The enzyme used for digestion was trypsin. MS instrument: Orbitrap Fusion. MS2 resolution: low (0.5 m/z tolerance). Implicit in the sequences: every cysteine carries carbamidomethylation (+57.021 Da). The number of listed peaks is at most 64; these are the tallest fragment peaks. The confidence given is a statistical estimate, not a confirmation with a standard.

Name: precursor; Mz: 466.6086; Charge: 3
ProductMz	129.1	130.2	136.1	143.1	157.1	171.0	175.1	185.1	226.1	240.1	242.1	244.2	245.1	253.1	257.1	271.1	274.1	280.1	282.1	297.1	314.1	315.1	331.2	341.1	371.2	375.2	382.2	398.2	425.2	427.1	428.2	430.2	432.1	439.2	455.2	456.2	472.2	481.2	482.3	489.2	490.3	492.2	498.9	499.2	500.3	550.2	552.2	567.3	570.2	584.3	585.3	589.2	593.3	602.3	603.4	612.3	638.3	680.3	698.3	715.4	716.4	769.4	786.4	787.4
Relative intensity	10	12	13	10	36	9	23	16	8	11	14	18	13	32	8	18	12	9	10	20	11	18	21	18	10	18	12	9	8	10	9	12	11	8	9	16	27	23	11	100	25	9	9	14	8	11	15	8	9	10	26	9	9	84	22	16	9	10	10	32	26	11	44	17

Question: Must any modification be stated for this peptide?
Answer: No modification to report.

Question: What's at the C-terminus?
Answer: Arginine, i.e. R.

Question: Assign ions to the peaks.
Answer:
* 175.1 = y1 +R
* 375.2 = y3 +SI
* 489.2 = y4 +N
* 602.3 = y5 +L
* 715.4 = y6 +L
* 786.4 = y7 +A
* 185.1 = b2 +AL
* 314.1 = b3 +E
* 499.2 = b5 +QG
* 271.1 = y2-NH3
* 472.2 = y4-NH3
* 585.3 = y5-NH3
* 425.2 = b4-NH3
* 481.2 = b5-H2O
* 157.1 = a2 or y1-H2O
* 612.3 = b6 or b12^2+
* 490.3 = y4 M+1
* 603.4 = y5 M+1
* 787.4 = y7 M+1

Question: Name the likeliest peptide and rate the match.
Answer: ALEQGIALLNSIR
Match confidence: firm